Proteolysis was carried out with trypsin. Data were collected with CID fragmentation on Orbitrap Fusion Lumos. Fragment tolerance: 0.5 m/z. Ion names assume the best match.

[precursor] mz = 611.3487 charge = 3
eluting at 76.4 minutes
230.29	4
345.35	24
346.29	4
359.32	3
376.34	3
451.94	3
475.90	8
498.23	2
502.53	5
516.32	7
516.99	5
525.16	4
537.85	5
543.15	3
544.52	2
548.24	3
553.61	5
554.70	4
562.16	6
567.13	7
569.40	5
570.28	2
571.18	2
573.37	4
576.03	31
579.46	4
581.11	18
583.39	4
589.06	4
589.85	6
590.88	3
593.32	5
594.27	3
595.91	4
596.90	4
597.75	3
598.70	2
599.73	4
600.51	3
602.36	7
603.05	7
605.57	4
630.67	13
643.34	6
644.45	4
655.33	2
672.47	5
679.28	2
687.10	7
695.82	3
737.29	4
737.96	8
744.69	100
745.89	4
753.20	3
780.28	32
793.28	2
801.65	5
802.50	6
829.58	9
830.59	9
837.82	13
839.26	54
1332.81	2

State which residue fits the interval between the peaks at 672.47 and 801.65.
The gap comes to 129.18. The residue that fits is glutamate (E), residue mass 129.04.

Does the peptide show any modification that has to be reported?
Yes, specifically a TMT 6/10/11-plex tag on the N-terminus and a TMT 6/10/11-plex tag on K3.

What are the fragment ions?
y3 (345.35), y5 (573.37), y6 (672.47), y7 (801.65), b1 (359.32), b5(2+) (581.11), b6(2+) (630.67), b7(2+) (687.10), b8(2+) (744.69), b9(2+) (780.28), b10(2+) (829.58)

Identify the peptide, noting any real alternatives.
(tmt)-EWK(tmt)EEVLDAVR
Match probability: 99%
Not ruled out: none in contention

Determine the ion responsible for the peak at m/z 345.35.
The peak at m/z 345.35 belongs to y3, i.e. the last 3 residues (AVR), charge 1+.

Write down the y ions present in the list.
y3, y5, y6 and y7.